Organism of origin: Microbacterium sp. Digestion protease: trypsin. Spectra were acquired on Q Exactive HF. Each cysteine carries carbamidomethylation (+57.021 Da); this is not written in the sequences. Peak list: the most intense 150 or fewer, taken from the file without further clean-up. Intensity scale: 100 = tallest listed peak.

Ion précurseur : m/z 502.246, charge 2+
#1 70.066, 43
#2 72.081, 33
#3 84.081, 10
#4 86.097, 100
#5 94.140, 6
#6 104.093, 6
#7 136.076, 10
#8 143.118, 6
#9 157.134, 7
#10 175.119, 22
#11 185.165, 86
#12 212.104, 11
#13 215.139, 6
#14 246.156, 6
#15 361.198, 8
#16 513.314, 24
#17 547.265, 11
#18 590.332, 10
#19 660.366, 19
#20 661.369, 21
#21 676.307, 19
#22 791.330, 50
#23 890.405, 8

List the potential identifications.
LVDEGEWR, 99%

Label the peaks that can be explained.
72.081 imm V; 86.097 imm L/I; 175.119 y1; 185.165 a2; 361.198 y2; 547.265 y4; 676.307 y5; 791.330 y6; 890.405 y7

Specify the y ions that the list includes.
y1, y2, y4, y5, y6 and y7.